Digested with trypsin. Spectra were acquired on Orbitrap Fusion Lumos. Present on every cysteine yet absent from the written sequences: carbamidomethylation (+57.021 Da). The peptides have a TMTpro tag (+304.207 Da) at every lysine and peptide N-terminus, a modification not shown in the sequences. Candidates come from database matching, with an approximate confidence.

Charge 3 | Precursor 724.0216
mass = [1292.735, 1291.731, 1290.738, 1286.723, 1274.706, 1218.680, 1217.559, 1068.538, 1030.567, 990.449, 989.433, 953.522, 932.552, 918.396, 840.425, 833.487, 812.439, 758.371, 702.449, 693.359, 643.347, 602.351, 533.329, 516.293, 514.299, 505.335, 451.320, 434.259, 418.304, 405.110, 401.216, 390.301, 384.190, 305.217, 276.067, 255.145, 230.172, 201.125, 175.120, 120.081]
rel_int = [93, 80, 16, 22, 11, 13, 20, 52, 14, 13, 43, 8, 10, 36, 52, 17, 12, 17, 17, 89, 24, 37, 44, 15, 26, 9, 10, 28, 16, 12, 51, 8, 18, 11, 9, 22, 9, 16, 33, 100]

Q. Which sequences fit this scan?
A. EVCFIDIACDEIPER (99%)

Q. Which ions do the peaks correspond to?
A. {"y1": 175.120, "y3": 401.216, "y4": 514.299, "y5": 643.347, "y6": 758.371, "y7": 918.396, "y8": 989.433, "y10": 1217.559, "b1": 434.259, "b2": 533.329, "b3": 693.359, "b4": 840.425, "b5": 953.522, "b6": 1068.538, "y3-17": 384.190, "a2": 505.335, "int CD": 276.067, "int CDE": 405.110, "imm. F": 120.081, "intact tag": 305.217}

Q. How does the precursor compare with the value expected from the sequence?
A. The calculated value is m/z 724.0208, and the resulting error is +1.1 ppm.

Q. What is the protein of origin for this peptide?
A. Cytoplasmic phosphatidylinositol transfer protein 1 (Pitpnc1, Q8K4R4), residues 134 to 148.

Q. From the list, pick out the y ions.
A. y1, y3, y4, y5, y6, y7, y8 and y10.